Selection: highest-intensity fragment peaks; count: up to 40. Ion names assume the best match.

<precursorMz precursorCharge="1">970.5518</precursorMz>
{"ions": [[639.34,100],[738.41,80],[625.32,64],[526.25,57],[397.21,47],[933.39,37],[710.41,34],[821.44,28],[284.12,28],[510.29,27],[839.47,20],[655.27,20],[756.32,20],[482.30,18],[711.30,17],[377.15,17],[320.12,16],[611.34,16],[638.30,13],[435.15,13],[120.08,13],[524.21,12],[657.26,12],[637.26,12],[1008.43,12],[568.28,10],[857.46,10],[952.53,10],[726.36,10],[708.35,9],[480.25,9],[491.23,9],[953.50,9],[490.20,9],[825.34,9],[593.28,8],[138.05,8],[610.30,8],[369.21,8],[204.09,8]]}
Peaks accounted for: 857.46 y8, 397.21 b4, 510.29 b5, 639.34 b6, 738.41 b7, 821.44 b8-H2O, 369.21 a4, 482.30 a5, 611.34 a6, 710.41 a7, 952.53 prec-H2O, 284.12 PAD internal, 526.25 PADLE internal, 625.32 PADLEV internal
What it could be:
- LPADLEVTL (prob. 0.90)
- LPAEDVTLI (prob. 0.10)
Mods: none | Molecular formula: C44H75N9O15 | Calculated monoisotopic mass: 969.5383 Da | Mass error: +6.5 ppm | Bonds covered: 5 of 8 | Neutral mass: 969.545 Da | Residues whose order the peaks leave open: P2-D4, T8-L9

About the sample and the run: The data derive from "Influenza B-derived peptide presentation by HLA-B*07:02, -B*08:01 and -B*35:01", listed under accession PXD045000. Sample from Homo sapiens. Experimental condition: strain: C1R.B*35:01; material: B-lymphoblastoid cells; genotype: transfected with HLA-B*35:01; treatment: uninfected; extract: HLA class I peptides immunopurified with W6/32 antibody; fraction: pool 6. Protease treatment was omitted before the peptides were measured. Tandem mass spectra were obtained on Q Exactive.